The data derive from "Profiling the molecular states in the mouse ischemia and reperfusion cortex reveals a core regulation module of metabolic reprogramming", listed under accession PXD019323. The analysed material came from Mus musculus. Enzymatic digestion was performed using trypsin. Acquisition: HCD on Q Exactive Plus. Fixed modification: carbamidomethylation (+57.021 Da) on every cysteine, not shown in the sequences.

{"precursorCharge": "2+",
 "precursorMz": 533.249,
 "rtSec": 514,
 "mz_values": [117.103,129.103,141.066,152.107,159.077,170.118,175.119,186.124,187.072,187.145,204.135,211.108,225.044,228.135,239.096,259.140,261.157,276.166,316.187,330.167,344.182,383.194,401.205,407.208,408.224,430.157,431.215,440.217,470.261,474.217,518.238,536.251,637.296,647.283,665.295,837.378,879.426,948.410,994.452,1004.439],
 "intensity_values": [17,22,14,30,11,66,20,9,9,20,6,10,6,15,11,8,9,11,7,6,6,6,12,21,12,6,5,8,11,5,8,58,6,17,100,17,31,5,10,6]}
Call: ADK(hib)EEMTR
Confidence: highly likely
Formula: C42H72N12O18S
Monoisotopic mass: 1064.4808 Da
Cleavages seen: 7 of 7
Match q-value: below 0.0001
Protein: V-type proton ATPase subunit C 1 (Atp6v1c1, Q9Z1G3)
Protein positions: 260-267
Organism: Mus musculus
Measured neutral mass: 1064.483 Da
Stretches of unproven order: none
Fragment matches:
mz,ion
175.119,y1
276.166,y2
407.208,y3
536.251,y4
665.295,y5
879.426,y6
440.217,y6(2+)
994.452,y7
187.072,b2
401.205,b3
259.140,y2-NH3
518.238,y4-H2O
647.283,y5-H2O
431.215,y6-H2O(2+)
383.194,b3-H2O
159.077,a2
316.187,internal-K(hib)E-CO
330.167,internal-DK(hib)
344.182,internal-K(hib)E